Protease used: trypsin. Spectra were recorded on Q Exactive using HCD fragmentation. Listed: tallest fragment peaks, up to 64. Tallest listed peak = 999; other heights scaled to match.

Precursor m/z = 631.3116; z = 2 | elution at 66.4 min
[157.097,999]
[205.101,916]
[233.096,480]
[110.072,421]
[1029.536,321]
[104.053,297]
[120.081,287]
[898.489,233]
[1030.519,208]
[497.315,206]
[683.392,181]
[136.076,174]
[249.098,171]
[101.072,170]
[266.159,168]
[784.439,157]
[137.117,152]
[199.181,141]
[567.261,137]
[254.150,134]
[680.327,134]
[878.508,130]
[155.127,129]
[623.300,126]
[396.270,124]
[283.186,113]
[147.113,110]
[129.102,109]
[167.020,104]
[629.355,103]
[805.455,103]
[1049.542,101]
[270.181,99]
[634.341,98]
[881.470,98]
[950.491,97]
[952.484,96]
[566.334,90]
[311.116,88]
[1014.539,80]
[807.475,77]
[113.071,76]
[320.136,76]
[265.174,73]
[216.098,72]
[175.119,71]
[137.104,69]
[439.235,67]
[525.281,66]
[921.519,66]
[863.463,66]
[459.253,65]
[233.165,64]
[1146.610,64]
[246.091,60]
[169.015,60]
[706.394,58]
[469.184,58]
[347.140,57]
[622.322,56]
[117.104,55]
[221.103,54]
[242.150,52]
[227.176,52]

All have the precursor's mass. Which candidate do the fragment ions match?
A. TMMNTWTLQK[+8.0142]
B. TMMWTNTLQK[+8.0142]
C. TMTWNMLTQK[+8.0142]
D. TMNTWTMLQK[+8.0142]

A; TMMNTWTLQK[+8.0142].

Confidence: 0.99
Peak identities:
| m/z | ion |
|---|---|
| 101.072 | Imm-Q |
| 104.053 | Imm-M |
| 137.117 | y1-H2O |
| 155.127 | y1 |
| 205.101 | a2 |
| 233.096 | b2 |
| 265.174 | y2-H2O |
| 266.159 | y2-NH3 |
| 283.186 | y2 |
| 347.140 | internal MNT |
| 396.270 | y3 |
| 497.315 | y4 |
| 683.392 | y5 |
| 784.439 | y6 |
| 881.470 | y7-NH3 |
| 898.489 | y7 |
| 1029.536 | y8 |